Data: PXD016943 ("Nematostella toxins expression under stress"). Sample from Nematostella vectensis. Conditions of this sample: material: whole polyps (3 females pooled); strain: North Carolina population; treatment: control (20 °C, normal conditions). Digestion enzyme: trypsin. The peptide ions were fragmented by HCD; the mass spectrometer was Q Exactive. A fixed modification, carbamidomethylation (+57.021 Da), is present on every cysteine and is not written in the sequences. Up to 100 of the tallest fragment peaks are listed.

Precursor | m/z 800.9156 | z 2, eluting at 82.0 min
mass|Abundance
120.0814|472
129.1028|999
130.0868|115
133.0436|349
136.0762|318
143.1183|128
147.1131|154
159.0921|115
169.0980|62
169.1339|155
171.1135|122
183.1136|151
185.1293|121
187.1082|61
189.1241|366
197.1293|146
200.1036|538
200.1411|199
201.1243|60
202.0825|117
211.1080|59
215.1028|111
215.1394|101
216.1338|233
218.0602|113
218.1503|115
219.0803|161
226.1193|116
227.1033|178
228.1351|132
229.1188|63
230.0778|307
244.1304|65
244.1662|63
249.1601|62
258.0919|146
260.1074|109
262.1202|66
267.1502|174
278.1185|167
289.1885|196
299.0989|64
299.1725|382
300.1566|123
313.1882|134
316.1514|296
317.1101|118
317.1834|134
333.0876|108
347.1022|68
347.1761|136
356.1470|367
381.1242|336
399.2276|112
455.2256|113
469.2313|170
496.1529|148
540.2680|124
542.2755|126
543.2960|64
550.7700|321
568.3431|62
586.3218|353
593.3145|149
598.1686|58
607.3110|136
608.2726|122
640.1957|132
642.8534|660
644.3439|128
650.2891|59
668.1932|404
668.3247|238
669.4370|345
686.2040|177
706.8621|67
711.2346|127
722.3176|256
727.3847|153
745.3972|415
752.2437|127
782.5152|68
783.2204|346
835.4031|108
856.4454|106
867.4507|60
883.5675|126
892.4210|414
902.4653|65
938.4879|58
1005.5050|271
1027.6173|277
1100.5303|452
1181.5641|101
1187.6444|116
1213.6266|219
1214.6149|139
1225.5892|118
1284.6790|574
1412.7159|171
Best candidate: NDSPCGSTIGPILAAK
Reliability: good
Other contenders: none in contention
Modified residues: only the fixed ones
Chemical formula: C67H113N19O24S
Precursor mass error: +15.0 ppm
Cleavages seen: 10 of 15
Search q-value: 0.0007
Organism: Nematostella vectensis
Observed mass: 1599.817 Da
Assigned peaks: 129.1028 -> y1-H2O+, 642.8534 -> y13++, 133.0436 -> immonium C(cam), 669.4370 -> y7+, 230.0778 -> b2+, 1027.6173 -> y11+, 200.1411 -> y2-H2O+, 289.1885 -> y3+, 147.1131 -> y1+, 883.5675 -> y9+, 317.1101 -> b3+, 202.0825 -> a2+, 1187.6444 -> y12+, 218.1503 -> y2+, 130.0868 -> y1-NH3+, 782.5152 -> y8+, 299.0989 -> b3-H2O+, 201.1243 -> y2-NH3+